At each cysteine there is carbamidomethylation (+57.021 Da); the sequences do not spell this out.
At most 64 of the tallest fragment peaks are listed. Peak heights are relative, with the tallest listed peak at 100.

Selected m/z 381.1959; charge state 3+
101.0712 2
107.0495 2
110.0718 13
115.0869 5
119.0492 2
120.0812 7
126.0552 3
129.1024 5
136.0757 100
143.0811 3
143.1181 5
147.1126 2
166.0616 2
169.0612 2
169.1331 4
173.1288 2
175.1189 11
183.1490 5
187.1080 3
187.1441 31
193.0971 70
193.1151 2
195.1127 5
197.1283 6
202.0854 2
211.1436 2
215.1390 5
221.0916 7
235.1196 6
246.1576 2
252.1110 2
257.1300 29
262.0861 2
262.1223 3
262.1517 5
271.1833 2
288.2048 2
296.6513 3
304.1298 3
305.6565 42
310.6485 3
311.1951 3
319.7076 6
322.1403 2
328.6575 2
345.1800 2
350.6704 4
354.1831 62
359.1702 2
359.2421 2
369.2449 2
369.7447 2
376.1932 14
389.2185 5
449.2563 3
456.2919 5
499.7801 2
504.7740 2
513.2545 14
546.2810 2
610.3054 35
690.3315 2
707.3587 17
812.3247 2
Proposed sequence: GYTLPPHNSR
Chance of being right: 99%
Mods: none
Theoretical neutral mass: 1140.5676 Da
Precursor error: -1.5 ppm
Share of listed intensity explained: 82%
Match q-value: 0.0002
Precursor neutral mass: 1140.566 Da
Residues whose order the peaks leave open: G1-Y2
Ions assigned: 175.1189: y1 | 262.1517: y2 | 376.1932: y3 | 513.2545: y4 | 257.1300: y4++ | 610.3054: y5 | 305.6565: y5++ | 707.3587: y6 | 354.1831: y6++ | 221.0916: b2 | 322.1403: b3 | 359.1702: y3-NH3 | 296.6513: y5-H2O++ | 690.3315: y6-NH3 | 345.1800: y6-H2O++ | 304.1298: b3-H2O | 193.0971: a2 | 183.1490: internal-LP-CO | 187.1441: internal-TL-CO | 195.1127: internal-PP | 197.1283: internal-TL-H2O | 211.1436: internal-LP | 215.1390: internal-TL | 235.1196: internal-PH | 252.1110: internal-HN | 110.0718: imm(H) | 136.0757: imm(Y)

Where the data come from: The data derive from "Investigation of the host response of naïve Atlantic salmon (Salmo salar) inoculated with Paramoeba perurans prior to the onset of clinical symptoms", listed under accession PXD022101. Sample species: Salmo salar. Digestion of the proteins employed trypsin. How were the spectra acquired? On Q Exactive, using HCD.